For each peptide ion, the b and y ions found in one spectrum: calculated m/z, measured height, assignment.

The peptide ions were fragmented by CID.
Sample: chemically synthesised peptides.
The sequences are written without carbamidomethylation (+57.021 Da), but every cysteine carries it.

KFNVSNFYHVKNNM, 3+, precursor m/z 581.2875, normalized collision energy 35
peak(245.145, 0.5) "b4^2"
peak(264.101, 1.8) "y2"
peak(276.171, 1.9) "b2"
peak(288.661, 0.7) "b5^2"
peak(303.157, 0.2) "y5^2"
peak(371.687, 11.3) "y6^2"
peak(378.144, 2.6) "y3"
peak(390.214, 0.9) "b3"
peak(419.216, 1.8) "b7^2"
peak(453.219, 3.1) "y7^2"
peak(489.282, 5.5) "b4"
peak(500.748, 1.4) "b8^2"
peak(506.239, 15.3) "y4"
peak(526.753, 5.8) "y8^2"
peak(569.277, 10.0) "b9^2"
peak(576.314, 0.1) "b5"
peak(583.774, 0.1) "y9^2"
peak(605.308, 16.9) "y5"
peak(618.812, 13.4) "b10^2"
peak(627.290, 5.5) "y10^2"
peak(676.824, 8.2) "y11^2"
peak(682.859, 6.1) "b11^2"
peak(690.357, 6.0) "b6"
peak(733.846, 32.1) "y12^2"
peak(739.881, 6.7) "b12^2"
peak(742.366, 23.2) "y6"
peak(796.902, 21.2) "b13^2"
peak(807.380, 100.0) "y13^2"
peak(837.425, 12.4) "b7"
peak(905.430, 4.5) "y7"
peak(1000.489, 8.2) "b8"
peak(1052.498, 0.9) "y8"
peak(1137.548, 0.5) "b9"
peak(1166.541, 0.7) "y9"
peak(1236.616, 2.8) "b10"
peak(1253.573, 1.7) "y10"
peak(1352.642, 0.3) "y11"
peak(1364.711, 0.1) "b11"
peak(1466.685, 0.1) "y12"
peak(1478.754, 0.1) "b12"

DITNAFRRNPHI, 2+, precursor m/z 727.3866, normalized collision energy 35
peak(229.118, 0.8) "b2"
peak(269.161, 3.4) "y2"
peak(330.166, 0.9) "b3"
peak(366.214, 6.2) "y3"
peak(444.209, 0.8) "b4"
peak(470.267, 1.8) "y7^2"
peak(480.257, 1.6) "y4"
peak(487.762, 6.6) "b8^2"
peak(505.786, 2.5) "y8^2"
peak(515.246, 3.1) "b5"
peak(544.783, 20.3) "b9^2"
peak(562.807, 2.2) "y9^2"
peak(593.310, 2.5) "b10^2"
peak(613.331, 17.7) "y10^2"
peak(636.358, 6.1) "y5"
peak(661.839, 30.2) "b11^2"
peak(662.314, 37.4) "b6"
peak(669.873, 100.0) "y11^2"
peak(792.459, 1.0) "y6"
peak(818.416, 4.5) "b7"
peak(939.527, 1.7) "y7"
peak(974.517, 4.3) "b8"
peak(1010.564, 0.9) "y8"
peak(1088.560, 3.0) "b9"
peak(1124.607, 0.3) "y9"
peak(1185.612, 0.6) "b10"
peak(1225.655, 0.1) "y10"
peak(1322.671, 0.2) "b11"
peak(1338.739, 0.1) "y11"

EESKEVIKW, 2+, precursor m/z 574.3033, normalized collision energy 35
peak(205.097, 39.1) "y1"
peak(259.092, 7.1) "b2"
peak(273.176, 0.1) "y4^2"
peak(302.135, 0.1) "b5^2"
peak(333.192, 75.1) "y2"
peak(337.697, 0.3) "y5^2"
peak(346.124, 1.7) "b3"
peak(351.669, 0.3) "b6^2"
peak(401.745, 3.6) "y6^2"
peak(408.211, 3.0) "b7^2"
peak(445.261, 100.0) "y7^2"
peak(446.276, 23.0) "y3"
peak(472.258, 40.0) "b8^2"
peak(474.219, 4.2) "b4"
peak(509.782, 20.5) "y8^2"
peak(545.345, 20.0) "y4"
peak(603.262, 6.0) "b5"
peak(674.387, 29.2) "y5"
peak(702.330, 20.9) "b6"
peak(802.482, 8.2) "y6"
peak(815.415, 76.8) "b7"
peak(889.514, 34.4) "y7"
peak(943.509, 67.9) "b8"
peak(1018.557, 0.7) "y8"

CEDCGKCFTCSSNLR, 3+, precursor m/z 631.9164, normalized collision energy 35
peak(201.627, 2.0) "y3^2"
peak(245.143, 1.8) "y4^2"
peak(288.203, 3.7) "y2"
peak(290.081, 18.3) "b2"
peak(402.246, 5.1) "y3"
peak(405.107, 16.3) "b3"
peak(419.198, 3.1) "y7^2"
peak(455.646, 2.2) "b7^2"
peak(489.278, 16.6) "y4"
peak(492.732, 6.4) "y8^2"
peak(529.180, 17.7) "b8^2"
peak(565.138, 20.0) "b4"
peak(572.747, 15.1) "y9^2"
peak(576.310, 46.8) "y5"
peak(579.704, 23.4) "b9^2"
peak(622.160, 47.0) "b5"
peak(659.720, 4.5) "b10^2"
peak(665.306, 26.0) "y11^2"
peak(703.236, 2.6) "b11^2"
peak(736.341, 58.3) "y6"
peak(745.321, 29.0) "y12^2"
peak(750.255, 8.7) "b6"
peak(802.834, 100.0) "y13^2"
peak(837.388, 24.3) "y7"
peak(860.315, 0.2) "b14^2"
peak(867.356, 10.0) "y14^2"
peak(910.285, 3.8) "b7"
peak(984.457, 6.1) "y8"
peak(1057.354, 5.3) "b8"
peak(1144.487, 2.1) "y9"
peak(1158.401, 5.5) "b9"
peak(1318.432, 0.5) "b10"